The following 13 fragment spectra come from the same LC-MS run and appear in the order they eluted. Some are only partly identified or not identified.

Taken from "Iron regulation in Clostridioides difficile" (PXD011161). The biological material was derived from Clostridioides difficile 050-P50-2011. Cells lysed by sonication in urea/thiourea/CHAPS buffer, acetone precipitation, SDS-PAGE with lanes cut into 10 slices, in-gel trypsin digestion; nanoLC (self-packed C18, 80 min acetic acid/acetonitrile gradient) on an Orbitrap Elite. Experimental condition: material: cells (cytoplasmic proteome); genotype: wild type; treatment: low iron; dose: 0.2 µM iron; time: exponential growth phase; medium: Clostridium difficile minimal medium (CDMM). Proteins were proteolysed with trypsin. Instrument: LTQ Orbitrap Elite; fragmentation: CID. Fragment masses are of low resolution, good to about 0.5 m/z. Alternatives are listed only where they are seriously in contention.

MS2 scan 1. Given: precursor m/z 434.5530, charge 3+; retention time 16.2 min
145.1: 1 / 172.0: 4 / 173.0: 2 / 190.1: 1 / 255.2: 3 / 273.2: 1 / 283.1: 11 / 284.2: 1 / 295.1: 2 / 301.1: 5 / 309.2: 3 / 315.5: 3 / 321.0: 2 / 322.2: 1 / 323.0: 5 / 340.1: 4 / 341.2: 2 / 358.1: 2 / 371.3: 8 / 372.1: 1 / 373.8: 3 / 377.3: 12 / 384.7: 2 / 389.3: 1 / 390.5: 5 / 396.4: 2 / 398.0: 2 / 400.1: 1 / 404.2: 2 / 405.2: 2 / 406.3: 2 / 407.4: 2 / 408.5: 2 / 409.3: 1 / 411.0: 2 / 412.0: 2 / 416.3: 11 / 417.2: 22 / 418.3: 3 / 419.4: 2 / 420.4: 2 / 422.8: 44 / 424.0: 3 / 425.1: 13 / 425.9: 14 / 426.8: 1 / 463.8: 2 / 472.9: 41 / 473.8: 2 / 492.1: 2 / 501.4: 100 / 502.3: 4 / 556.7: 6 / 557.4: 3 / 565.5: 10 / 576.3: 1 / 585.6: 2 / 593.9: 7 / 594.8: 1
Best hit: N[Deamidated]GQGPTEVNKTR (prob. 0.98)
Ion assignments:
283.1 → b3-H2O
301.1 → b3
340.1 → b4-H2O
358.1 → b4
373.8 → y6++
377.3 → y10+++
472.9 → y8++
501.4 → y9++
565.5 → y10++
593.9 → y11++

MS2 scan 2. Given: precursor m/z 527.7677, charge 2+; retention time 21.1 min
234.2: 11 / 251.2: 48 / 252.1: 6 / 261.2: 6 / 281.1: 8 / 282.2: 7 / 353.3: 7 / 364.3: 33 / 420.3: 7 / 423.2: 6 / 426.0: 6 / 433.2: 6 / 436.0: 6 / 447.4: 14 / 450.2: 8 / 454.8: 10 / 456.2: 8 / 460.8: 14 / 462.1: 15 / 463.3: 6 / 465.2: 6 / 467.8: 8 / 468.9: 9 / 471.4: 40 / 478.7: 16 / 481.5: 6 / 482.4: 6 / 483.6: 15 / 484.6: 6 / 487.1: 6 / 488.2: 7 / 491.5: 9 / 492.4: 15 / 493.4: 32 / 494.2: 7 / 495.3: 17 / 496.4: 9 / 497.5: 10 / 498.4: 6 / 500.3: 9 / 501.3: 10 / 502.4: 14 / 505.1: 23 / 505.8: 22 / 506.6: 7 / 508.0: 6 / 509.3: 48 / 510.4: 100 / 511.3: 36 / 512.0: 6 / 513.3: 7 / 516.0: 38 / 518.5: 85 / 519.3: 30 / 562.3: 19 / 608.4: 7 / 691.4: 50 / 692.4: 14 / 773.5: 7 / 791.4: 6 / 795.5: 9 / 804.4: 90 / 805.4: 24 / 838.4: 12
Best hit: LHIEN[Deamidated]SANR (prob. 0.95)
Ion assignments:
251.2 → b2
364.3 → b3
447.4 → y4
471.4 → y8++
493.4 → b4
494.2 → b4 13C
518.5 → precursor-H2O++
562.3 → y5
608.4 → b5
691.4 → y6
692.4 → y6 13C
804.4 → y7
805.4 → y7 13C

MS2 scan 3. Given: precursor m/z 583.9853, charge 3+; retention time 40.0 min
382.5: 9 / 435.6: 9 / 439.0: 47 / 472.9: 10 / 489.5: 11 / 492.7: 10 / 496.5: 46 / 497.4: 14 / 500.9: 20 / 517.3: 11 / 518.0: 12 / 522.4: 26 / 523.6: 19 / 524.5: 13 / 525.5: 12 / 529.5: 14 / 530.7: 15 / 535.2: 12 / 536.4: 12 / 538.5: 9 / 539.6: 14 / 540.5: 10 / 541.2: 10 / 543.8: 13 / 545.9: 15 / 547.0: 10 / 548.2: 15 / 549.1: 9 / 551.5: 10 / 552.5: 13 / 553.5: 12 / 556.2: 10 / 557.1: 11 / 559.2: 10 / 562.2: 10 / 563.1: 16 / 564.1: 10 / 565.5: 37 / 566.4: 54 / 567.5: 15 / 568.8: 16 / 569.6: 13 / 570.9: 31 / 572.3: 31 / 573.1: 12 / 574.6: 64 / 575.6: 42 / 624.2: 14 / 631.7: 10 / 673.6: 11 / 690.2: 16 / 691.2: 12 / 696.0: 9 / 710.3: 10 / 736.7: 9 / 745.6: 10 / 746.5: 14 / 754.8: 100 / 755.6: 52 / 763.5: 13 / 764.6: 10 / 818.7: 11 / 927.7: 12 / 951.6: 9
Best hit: unknown

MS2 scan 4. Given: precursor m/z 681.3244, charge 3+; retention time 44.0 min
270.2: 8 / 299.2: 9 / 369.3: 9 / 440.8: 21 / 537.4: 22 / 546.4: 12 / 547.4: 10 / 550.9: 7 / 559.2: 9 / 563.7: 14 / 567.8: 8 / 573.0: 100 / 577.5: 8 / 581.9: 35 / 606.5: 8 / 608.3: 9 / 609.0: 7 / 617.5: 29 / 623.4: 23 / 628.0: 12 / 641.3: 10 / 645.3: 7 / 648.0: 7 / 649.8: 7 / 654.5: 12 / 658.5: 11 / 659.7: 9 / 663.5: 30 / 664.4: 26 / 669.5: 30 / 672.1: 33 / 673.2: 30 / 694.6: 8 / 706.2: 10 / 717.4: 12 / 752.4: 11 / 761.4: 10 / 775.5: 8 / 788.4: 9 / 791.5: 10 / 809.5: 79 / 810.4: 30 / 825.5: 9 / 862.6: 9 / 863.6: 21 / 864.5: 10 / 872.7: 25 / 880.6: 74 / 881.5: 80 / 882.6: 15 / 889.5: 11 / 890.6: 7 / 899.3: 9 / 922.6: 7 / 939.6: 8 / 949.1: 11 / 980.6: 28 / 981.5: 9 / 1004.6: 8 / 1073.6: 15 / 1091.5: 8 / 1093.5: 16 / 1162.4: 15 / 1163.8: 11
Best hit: AGAVSETTATDSAAN[Deamidated]ATFEVK (prob. 0.98)
Ion assignments:
299.2 → b4
440.8 → y8++
537.4 → b12-H2O++
546.4 → b12++
573.0 → b13-H2O++
577.5 → y11++
581.9 → b13++
617.5 → b14++
623.4 → y5
628.0 → y12++
654.5 → y13-H2O++
663.5 → y13++
694.6 → y6
717.4 → b8
788.4 → b9
791.5 → y7-H2O
809.5 → y7
810.4 → y7 13C
825.5 → b18-H2O++
872.7 → y17++
880.6 → y8
889.5 → b10
890.6 → b10 13C
899.3 → b19++
939.6 → b20-H2O++
1004.6 → b11
1091.5 → b12

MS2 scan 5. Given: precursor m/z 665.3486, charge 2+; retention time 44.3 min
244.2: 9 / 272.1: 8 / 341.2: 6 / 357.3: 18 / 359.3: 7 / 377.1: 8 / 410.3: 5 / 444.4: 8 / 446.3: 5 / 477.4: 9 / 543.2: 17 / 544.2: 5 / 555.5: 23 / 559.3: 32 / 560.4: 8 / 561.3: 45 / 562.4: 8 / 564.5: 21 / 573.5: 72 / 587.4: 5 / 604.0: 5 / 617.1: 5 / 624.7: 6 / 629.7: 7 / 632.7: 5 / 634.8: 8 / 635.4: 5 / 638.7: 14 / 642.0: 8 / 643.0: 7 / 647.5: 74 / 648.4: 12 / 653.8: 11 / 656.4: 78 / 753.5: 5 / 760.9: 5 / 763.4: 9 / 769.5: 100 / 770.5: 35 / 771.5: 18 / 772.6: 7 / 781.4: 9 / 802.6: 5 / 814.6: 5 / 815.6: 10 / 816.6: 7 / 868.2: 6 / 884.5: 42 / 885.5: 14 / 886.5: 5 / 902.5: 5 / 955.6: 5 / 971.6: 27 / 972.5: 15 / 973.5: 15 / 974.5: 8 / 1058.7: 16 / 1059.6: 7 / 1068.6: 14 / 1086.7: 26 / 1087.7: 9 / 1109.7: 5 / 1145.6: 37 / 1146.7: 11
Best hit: ALSSSDPIN[Deamidated]SLPK (prob. 0.98)
Ion assignments:
244.2 → y2 or a3
272.1 → b3
341.2 → b4-H2O
357.3 → y3
359.3 → b4
444.4 → y4
446.3 → b5
477.4 → y9-H2O++
543.2 → b6-H2O
544.2 → b6-H2O 13C
559.3 → y5
560.4 → y5 13C
561.3 → b6
562.4 → b6 13C
564.5 → y11-H2O++
573.5 → y11++
656.4 → precursor-H2O++
753.5 → b8-H2O
769.5 → y7
770.5 → y7 13C
771.5 → b8
772.6 → b8 13C
884.5 → y8
885.5 → y8 13C
886.5 → b9
955.6 → b10-H2O
971.6 → y9
972.5 → y9 13C
973.5 → b10
974.5 → b10 13C
1058.7 → y10
1059.6 → y10 13C
1068.6 → b11-H2O
1086.7 → b11
1087.7 → b11 13C
1145.6 → y11
1146.7 → y11 13C

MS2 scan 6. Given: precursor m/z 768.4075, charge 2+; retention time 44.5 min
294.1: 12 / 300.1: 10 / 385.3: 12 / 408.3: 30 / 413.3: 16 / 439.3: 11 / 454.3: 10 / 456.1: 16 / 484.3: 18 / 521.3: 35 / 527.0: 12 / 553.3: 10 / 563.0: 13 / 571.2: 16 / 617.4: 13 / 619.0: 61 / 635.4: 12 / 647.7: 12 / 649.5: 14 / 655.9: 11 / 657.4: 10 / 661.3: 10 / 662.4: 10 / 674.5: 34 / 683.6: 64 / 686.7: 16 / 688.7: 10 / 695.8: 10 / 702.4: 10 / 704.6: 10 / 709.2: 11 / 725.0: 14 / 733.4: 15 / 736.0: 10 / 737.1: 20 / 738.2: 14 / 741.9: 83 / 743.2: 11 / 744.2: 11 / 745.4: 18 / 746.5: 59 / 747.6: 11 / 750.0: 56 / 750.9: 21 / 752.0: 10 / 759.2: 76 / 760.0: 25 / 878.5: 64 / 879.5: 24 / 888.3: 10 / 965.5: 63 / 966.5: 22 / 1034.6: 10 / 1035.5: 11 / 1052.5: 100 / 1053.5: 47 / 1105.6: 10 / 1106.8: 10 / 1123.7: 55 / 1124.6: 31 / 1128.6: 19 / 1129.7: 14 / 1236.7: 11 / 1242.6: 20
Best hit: AVELASSN[Deamidated]NKLNFK (prob. 0.50); AVELASSNN[Deamidated]KLNFK (prob. 0.45)
Ion assignments under the best match:
294.1 → y2
300.1 → b3
385.3 → a4
408.3 → y3
413.3 → b4
484.3 → b5
521.3 → y4
527.0 → y9++
553.3 → b6-H2O
571.2 → b6
619.0 → y11++
649.5 → y5
683.6 → y12++
745.4 → y6-H2O
746.5 → y6-NH3
747.6 → y6-NH3 13C
759.2 → precursor-H2O++
878.5 → y7
879.5 → y7 13C
965.5 → y8
966.5 → y8 13C
1035.5 → y9-NH3
1052.5 → y9
1053.5 → y9 13C
1105.6 → y10-H2O
1123.7 → y10
1124.6 → y10 13C
1128.6 → b11
1129.7 → b11 13C
1236.7 → y11
1242.6 → b12

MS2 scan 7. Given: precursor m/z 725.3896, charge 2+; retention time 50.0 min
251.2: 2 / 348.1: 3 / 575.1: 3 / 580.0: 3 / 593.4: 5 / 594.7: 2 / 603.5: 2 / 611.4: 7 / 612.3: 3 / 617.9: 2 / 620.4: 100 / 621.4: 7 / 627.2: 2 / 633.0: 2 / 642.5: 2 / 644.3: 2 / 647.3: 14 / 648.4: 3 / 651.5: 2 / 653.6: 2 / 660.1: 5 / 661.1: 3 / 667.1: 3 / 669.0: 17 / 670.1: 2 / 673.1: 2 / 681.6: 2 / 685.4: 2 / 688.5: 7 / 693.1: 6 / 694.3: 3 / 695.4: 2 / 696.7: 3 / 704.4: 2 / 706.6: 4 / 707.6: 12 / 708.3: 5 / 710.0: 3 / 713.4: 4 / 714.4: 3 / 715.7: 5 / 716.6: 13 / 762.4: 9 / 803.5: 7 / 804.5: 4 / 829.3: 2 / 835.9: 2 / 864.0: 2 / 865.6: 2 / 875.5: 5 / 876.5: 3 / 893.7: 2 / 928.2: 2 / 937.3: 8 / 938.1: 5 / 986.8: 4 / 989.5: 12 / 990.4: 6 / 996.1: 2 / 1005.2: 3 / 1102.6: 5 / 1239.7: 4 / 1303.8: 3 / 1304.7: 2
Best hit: IPHLNLN[Deamidated]GTINDK (prob. 0.98)
Ion assignments:
348.1 → b3
620.4 → y11++
647.3 → y6
648.4 → y6 13C
669.0 → y12++
688.5 → b6
716.6 → precursor-H2O++
762.4 → y7
803.5 → b7
804.5 → b7 13C
875.5 → y8
876.5 → y8 13C
989.5 → y9
990.4 → y9 13C
1102.6 → y10
1239.7 → y11
1303.8 → b12
1304.7 → b12 13C

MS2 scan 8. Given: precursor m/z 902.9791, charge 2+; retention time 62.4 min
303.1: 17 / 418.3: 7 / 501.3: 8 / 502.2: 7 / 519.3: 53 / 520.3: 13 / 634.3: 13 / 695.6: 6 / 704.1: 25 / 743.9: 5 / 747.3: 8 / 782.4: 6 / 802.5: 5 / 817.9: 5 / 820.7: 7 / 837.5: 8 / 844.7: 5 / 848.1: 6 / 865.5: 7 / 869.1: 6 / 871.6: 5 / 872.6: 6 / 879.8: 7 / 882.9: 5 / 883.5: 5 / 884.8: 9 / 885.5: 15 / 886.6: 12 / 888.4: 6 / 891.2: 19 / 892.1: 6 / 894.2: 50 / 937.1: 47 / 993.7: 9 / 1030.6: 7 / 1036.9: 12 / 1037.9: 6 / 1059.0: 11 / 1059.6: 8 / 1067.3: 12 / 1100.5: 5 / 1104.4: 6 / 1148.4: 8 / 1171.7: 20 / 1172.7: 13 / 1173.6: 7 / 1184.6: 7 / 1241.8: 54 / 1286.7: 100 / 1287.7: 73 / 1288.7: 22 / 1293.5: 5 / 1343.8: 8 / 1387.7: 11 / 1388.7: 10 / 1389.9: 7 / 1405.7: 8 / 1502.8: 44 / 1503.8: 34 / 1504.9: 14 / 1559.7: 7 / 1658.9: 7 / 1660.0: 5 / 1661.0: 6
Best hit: AIVDINREFLDTN[Deamidated]GVK (prob. 0.99)
Ion assignments:
303.1 → y3
418.3 → y4
501.3 → y5-H2O
519.3 → y5
520.3 → y5 13C
634.3 → y6
704.1 → y12++
747.3 → y7
782.4 → b7
883.5 → a8
894.2 → precursor-H2O++
1030.6 → a9
1171.7 → b10
1172.7 → b10 13C
1286.7 → b11
1287.7 → b11 13C
1293.5 → y11
1387.7 → b12
1502.8 → b13
1503.8 → b13 13C
1559.7 → b14
1658.9 → b15
1660.0 → b15 13C

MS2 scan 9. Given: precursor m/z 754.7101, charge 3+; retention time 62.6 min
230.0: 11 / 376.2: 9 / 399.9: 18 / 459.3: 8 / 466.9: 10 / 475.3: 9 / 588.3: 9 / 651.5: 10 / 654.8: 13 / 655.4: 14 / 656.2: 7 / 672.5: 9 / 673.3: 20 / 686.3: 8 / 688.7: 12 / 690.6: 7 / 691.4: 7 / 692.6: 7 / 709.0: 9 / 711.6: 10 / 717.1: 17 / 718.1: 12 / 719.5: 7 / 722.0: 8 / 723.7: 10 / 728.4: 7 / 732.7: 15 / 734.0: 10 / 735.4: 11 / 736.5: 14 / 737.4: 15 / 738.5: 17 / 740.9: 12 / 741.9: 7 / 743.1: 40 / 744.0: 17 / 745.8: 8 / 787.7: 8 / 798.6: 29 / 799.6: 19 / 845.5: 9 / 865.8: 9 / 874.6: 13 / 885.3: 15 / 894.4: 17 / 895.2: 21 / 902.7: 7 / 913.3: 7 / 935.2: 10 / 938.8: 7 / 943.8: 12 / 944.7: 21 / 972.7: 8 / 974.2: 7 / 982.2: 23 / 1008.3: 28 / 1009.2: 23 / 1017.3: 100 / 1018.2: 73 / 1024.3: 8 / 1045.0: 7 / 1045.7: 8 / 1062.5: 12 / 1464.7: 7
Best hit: DLFVSQASLTGESEPIEKTPN (prob. 0.90)
Ion assignments:
230.0 → y2
376.2 → b3
399.9 → y7++
459.3 → y4
475.3 → b4
588.3 → y5
651.5 → y12++
673.3 → b6-NH3
690.6 → b6
732.7 → b14++
798.6 → y7
799.6 → y7 13C
894.4 → y17++
902.7 → b17++
1017.3 → b19++ or y19++
1062.5 → b10
1464.7 → b14

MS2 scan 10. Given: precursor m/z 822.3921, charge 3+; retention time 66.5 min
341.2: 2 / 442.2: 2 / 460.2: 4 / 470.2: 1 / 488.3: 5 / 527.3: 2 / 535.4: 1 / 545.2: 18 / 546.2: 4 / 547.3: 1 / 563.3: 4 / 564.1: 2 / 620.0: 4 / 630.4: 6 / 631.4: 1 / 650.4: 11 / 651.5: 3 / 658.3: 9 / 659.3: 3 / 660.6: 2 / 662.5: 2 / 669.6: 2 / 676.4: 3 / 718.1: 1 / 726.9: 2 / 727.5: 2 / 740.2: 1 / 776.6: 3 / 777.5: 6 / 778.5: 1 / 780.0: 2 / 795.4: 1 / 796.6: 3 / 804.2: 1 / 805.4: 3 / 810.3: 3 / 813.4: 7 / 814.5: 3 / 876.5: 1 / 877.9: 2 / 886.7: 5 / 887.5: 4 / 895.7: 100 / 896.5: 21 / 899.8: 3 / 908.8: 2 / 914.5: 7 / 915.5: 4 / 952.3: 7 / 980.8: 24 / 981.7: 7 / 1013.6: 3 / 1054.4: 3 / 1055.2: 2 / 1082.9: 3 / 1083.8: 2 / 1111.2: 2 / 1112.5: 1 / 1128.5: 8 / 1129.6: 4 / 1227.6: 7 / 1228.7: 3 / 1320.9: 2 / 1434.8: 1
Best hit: EN[Deamidated]GGFGIPTNHIVDVTYPAGYDK (prob. 0.90)
Ion assignments:
341.2 → b4-H2O
488.3 → b5-H2O
545.2 → b6-H2O
620.0 → b12++
650.4 → y6
651.5 → y6 13C
658.3 → b7-H2O
676.4 → b7
726.9 → b14++
776.6 → b15++
796.6 → y14++
813.4 → y7
814.5 → y7 13C
895.7 → y16++
914.5 → y8
915.5 → y8 13C
980.8 → y18++
1013.6 → y9
1054.4 → y19++
1111.2 → y21++
1128.5 → y10
1129.6 → y10 13C
1227.6 → y11
1228.7 → y11 13C

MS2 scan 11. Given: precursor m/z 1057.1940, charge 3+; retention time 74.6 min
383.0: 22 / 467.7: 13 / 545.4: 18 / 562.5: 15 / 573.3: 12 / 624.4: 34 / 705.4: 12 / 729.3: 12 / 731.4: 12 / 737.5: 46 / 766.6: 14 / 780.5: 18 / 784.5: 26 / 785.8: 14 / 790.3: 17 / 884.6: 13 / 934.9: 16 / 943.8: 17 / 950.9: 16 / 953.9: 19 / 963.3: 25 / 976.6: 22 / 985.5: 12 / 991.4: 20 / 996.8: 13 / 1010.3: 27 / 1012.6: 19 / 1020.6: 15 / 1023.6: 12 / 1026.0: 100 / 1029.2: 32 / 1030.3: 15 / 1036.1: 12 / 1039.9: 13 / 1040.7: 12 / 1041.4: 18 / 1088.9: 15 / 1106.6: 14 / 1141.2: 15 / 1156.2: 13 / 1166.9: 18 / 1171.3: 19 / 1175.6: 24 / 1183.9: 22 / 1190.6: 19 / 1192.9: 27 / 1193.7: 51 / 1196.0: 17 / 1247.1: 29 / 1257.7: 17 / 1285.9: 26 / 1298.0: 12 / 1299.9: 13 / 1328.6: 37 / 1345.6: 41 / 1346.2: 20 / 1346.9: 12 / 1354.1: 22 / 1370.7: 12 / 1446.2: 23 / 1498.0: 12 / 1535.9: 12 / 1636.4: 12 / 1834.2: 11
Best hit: ANVEVTGLPSGLDYTAEGDSSTNTITITVSR as its M+1 isotope (prob. 0.60)
Ion assignments:
766.6 → b8-H2O
784.5 → b8
1026.0 → b11
1088.9 → y10-NH3
1190.6 → b24++
1192.9 → y11
1247.1 → b25++
1298.0 → b26++
1328.6 → y26++
1345.6 → b27-H2O++
1498.0 → b30++

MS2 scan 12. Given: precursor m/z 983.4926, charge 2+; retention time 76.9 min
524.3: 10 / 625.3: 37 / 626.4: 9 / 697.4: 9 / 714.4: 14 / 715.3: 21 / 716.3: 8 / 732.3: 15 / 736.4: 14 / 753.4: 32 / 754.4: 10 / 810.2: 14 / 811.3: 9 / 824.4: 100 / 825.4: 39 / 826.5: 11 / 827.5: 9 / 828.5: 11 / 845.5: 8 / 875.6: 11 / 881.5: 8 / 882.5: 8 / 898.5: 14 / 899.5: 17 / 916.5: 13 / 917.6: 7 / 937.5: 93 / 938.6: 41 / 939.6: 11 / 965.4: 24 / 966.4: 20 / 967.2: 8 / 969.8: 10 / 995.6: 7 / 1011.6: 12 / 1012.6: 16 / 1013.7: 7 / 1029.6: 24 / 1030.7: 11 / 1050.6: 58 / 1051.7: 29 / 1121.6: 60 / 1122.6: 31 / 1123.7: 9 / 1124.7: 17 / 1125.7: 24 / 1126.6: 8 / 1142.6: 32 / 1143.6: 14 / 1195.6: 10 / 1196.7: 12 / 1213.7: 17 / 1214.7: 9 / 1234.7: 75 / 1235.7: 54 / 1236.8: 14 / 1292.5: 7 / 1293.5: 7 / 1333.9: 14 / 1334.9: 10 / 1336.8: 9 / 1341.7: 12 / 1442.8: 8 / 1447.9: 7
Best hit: SETSNNVLALLAQTFDDK (prob. 0.99)
Ion assignments:
524.3 → y4
625.3 → y5
626.4 → y5 13C
714.4 → b7-H2O
715.3 → b7-NH3
716.3 → b7-NH3 13C
732.3 → b7
736.4 → y6-NH3
753.4 → y6
754.4 → y6 13C
824.4 → y7
825.4 → y7 13C
828.5 → b8-NH3
845.5 → b8
875.6 → y16++
898.5 → b9-H2O
899.5 → b9-NH3
916.5 → b9
917.6 → b9 13C
937.5 → y8
938.6 → y8 13C
1011.6 → b10-H2O
1012.6 → b10-NH3
1013.7 → b10-NH3 13C
1029.6 → b10
1030.7 → b10 13C
1050.6 → y9
1051.7 → y9 13C
1121.6 → y10
1122.6 → y10 13C
1124.7 → b11-H2O
1142.6 → b11
1143.6 → b11 13C
1195.6 → b12-H2O
1196.7 → b12-NH3
1213.7 → b12
1214.7 → b12 13C
1234.7 → y11
1235.7 → y11 13C
1333.9 → y12
1334.9 → y12 13C
1341.7 → b13
1442.8 → b14
1447.9 → y13

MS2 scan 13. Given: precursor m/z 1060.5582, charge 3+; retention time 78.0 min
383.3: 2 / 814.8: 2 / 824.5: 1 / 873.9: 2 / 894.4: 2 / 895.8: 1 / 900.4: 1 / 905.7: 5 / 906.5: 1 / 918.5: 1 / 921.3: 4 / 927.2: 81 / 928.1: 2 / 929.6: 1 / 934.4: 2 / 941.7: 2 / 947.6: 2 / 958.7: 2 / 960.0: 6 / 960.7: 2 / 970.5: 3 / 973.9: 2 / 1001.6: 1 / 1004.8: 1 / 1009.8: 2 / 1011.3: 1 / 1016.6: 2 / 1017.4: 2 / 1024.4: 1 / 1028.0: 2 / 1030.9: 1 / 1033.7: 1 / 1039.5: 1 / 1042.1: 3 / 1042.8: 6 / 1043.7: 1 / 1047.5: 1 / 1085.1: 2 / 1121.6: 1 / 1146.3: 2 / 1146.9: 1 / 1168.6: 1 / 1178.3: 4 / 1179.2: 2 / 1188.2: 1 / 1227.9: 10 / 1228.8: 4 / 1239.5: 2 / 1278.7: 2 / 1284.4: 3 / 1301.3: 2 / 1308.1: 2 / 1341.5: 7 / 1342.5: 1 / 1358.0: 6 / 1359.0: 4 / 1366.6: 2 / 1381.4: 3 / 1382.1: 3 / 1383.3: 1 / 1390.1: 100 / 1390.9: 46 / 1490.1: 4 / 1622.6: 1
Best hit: SLTVPNLVNM[Oxidation]TLEEAQSAVEKEGLYLSVK as its M+1 isotope (prob. 0.85)
Ion assignments:
383.3 → b4-H2O
927.2 → y25+++
960.0 → y26+++
1178.3 → y21++
1227.9 → y22++
1284.4 → y23++
1341.5 → y24++
1390.1 → y25++
1490.1 → y27++